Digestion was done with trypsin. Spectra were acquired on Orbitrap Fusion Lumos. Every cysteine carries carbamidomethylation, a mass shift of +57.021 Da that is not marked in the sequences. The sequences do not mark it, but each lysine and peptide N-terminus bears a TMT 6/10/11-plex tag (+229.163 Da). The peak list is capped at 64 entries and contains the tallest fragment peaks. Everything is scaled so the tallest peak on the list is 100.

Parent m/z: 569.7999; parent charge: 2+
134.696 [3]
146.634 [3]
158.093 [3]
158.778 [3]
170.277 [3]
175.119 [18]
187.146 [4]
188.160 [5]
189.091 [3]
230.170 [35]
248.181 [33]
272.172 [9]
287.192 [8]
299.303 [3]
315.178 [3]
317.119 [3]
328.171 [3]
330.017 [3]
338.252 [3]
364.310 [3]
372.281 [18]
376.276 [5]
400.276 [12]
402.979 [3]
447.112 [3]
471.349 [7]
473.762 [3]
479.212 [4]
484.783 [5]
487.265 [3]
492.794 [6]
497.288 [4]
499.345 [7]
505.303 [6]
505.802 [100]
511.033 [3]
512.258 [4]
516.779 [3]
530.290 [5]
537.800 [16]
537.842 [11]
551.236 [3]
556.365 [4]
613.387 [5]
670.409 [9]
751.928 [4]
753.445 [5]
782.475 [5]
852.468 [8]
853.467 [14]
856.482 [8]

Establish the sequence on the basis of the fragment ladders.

The 2+ precursor at m/z 569.7999 corresponds to a neutral mass of 1137.585 Da.

b series read N-terminus first; origin at a proton (1.007):
b1 287.192: +286.185 = G with the terminal +229.16
b2 400.276: +113.084 = L/I
b3 499.345: +99.069 = V
b4 556.365: +57.020 = G
b5 613.387: +57.022 = G
b6 670.409: +57.022 = G
Step from the final b ion to the whole peptide (MH+ - H2O): 450.17 = unidentified residues

Partial sequence: GLVGGG[450.17 Da]. L is written for L/I.

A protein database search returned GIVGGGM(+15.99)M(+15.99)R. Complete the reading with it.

M(+15.99)M(+15.99)R accounts for the 450.17 gap (calc. 450.172).
Whole peptide: calculated 1137.584 Da, measured 1137.585.

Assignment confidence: confident
Fragment assignments: {"whole tag": 230.170, "y_1": 175.119, "a_2": 372.281, "prec-CH4SO^2": 537.800, "b_2": 400.276, "b_6": 670.409, "b_1": 287.192, "b_3": 499.345, "a_3": 471.349, "b_7-CH4SO": 753.445, "b_5": 613.387, "b_4": 556.365, "y_1-NH3": 158.093}